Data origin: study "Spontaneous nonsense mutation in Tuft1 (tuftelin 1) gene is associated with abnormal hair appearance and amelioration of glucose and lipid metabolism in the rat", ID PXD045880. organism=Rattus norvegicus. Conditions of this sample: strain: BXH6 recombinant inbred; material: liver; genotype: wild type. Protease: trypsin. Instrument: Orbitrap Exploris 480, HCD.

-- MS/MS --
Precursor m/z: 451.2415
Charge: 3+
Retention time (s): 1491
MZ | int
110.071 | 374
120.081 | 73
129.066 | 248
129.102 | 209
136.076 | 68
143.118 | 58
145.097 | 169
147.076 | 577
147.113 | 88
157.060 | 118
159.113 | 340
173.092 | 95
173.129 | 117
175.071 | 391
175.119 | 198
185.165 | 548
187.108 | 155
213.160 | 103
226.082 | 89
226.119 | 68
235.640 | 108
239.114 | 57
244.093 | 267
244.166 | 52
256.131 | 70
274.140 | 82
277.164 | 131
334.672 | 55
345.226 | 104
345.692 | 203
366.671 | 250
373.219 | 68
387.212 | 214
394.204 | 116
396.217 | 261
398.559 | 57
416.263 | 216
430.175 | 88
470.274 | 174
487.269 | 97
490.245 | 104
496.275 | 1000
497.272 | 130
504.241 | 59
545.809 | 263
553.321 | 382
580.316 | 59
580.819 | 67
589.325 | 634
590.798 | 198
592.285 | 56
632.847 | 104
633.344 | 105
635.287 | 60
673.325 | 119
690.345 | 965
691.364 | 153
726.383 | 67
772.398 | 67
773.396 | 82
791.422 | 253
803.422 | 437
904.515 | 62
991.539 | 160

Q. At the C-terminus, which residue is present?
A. Arginine, written R.

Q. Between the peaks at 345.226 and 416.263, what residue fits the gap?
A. The gap is 71.037, which matches alanine (A), residue mass 71.037.

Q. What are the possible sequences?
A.
#1 SSSVSLTHHAGLR - confident

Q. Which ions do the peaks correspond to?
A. 110.071 is immonium H, 129.066 is int. AG, 147.076 is a2, 157.060 is b2-H2O, 159.113 is int. SV-CO, 175.071 is b2, 175.119 is y1, 187.108 is int. SV, 239.114 is int. TH, 244.093 is b3-H2O, 256.131 is int. SSV-H2O, 274.140 is int. SSV, 277.164 is y5^2+, 345.226 is y3, 345.692 is y6^2+, 387.212 is y7-H2O^2+, 396.217 is y7^2+, 416.263 is y4, 487.269 is y9-H2O^2+, 496.275 is y9^2+, 504.241 is b10^2+, 545.809 is y10^2+, 553.321 is y5, 580.316 is y11-H2O^2+, 580.819 is y11-NH3^2+, 589.325 is y11^2+, 632.847 is y12^2+, 633.344 is y12^2+ M+1, 791.422 is y7, 904.515 is y8, 991.539 is y9

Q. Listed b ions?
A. b2 and b10.

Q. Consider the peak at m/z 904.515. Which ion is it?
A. The ion y8 gives the peak at m/z 904.515; it corresponds to the last 8 residues (LTHHAGLR), charge 1+.

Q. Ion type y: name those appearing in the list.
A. y1, y3, y4, y5, y6, y7, y8, y9, y10, y11 and y12.

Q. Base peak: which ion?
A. mz=496.275; ion=y9^2+; description=the last 9 residues (SLTHHAGLR), charge 2+